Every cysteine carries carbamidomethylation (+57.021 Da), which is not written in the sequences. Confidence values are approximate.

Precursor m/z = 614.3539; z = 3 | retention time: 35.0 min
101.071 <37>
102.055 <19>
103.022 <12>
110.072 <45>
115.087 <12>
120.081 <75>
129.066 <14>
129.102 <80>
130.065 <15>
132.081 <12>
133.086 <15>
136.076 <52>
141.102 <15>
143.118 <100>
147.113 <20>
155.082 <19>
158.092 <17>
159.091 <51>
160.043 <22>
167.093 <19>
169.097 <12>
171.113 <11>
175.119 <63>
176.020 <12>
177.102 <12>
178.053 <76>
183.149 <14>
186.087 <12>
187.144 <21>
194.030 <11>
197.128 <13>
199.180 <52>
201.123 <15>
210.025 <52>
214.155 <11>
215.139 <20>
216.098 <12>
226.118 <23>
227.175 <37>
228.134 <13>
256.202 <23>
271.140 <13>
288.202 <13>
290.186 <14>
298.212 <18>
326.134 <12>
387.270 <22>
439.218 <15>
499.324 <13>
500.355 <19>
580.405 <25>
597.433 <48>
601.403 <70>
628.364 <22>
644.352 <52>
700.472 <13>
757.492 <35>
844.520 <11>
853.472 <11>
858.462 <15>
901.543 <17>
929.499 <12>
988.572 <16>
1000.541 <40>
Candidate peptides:
* KTVGIEPGASGSGVTLVLR - 99%
Mods: none
Molecular formula: C80H141N23O26
Mass error: -1.1 ppm
Intensity explained: 23%
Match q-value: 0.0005
Taxon: Macrostomum lignano
Neutral mass: 1840.040 Da
Peaks accounted for:
101.071 <37> "unknown"
102.055 <19> "imm E"
103.022 <12> "unknown"
110.072 <45> "unknown"
115.087 <12> "unknown"
120.081 <75> "unknown"
129.066 <14> "unknown"
129.102 <80> "unknown"
130.065 <15> "unknown"
132.081 <12> "unknown"
133.086 <15> "unknown"
136.076 <52> "unknown"
141.102 <15> "unknown"
143.118 <100> "unknown"
147.113 <20> "unknown"
155.082 <19> "unknown"
158.092 <17> "y1-NH3"
159.091 <51> "unknown"
160.043 <22> "unknown"
167.093 <19> "unknown"
169.097 <12> "unknown"
171.113 <11> "unknown"
175.119 <63> "y1"
176.020 <12> "unknown"
177.102 <12> "unknown"
178.053 <76> "unknown"
183.149 <14> "unknown"
186.087 <12> "unknown"
187.144 <21> "unknown"
194.030 <11> "unknown"
197.128 <13> "unknown"
199.180 <52> "unknown"
201.123 <15> "unknown"
210.025 <52> "unknown"
214.155 <11> "unknown"
215.139 <20> "unknown"
216.098 <12> "int GAS"
226.118 <23> "int PGA"
227.175 <37> "unknown"
228.134 <13> "unknown"
256.202 <23> "unknown"
271.140 <13> "unknown"
288.202 <13> "y2"
290.186 <14> "unknown"
298.212 <18> "unknown"
326.134 <12> "unknown"
387.270 <22> "y3"
439.218 <15> "unknown"
499.324 <13> "b5"
500.355 <19> "y4"
580.405 <25> "unknown"
597.433 <48> "unknown"
601.403 <70> "y5"
628.364 <22> "b6"
644.352 <52> "unknown"
700.472 <13> "y6"
757.492 <35> "y7"
844.520 <11> "y8"
853.472 <11> "b9"
858.462 <15> "unknown"
901.543 <17> "y9"
929.499 <12> "unknown"
988.572 <16> "y10"
1000.541 <40> "unknown"

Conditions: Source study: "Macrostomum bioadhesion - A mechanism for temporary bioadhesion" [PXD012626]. Material from Macrostomum lignano was analysed. Sample details: strain: DV1; material: adhesive footprints. Proteolysis: trypsin. Peptides were fragmented with HCD and the spectra were recorded on Q Exactive.